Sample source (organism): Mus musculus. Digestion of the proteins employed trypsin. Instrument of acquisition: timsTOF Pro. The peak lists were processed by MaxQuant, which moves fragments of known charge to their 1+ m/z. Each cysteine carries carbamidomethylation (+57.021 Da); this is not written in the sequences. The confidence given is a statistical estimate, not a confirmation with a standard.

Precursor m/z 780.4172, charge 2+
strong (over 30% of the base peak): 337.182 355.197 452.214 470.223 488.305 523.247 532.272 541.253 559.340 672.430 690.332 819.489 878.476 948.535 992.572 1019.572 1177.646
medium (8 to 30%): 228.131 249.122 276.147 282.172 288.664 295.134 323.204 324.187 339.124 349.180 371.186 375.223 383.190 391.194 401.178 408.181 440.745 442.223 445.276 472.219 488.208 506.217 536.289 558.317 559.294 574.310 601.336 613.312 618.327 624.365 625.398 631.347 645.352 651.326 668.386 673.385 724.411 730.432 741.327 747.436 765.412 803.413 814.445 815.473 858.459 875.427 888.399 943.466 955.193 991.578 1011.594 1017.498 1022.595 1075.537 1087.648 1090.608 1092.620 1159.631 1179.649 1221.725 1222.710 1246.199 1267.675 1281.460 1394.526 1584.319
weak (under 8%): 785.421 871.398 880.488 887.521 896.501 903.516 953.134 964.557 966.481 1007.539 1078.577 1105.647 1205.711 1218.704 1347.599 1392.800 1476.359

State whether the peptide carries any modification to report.
Yes - cyclisation to pyroglutamate on the N-terminus.

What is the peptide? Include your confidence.
(pyro)-QGTISAAEFLALVEK (confidence 99%)

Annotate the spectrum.
355.197 = a4 | 375.223 = y3 | 383.190 = b4 | 445.276 = int FLAL | 452.214 = b5-H2O | 470.223 = b5 | 488.305 = y4 | 523.247 = b6-H2O | 541.253 = b6 | 559.340 = y5 | 672.430 = y6 | 741.327 = b8 | 819.489 = y7 | 888.399 = b9 | 948.535 = y8 | 1019.572 = y9 | 1090.608 = y10 | 1159.631 = y11-H2O | 1177.646 = y11

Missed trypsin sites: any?
There are none.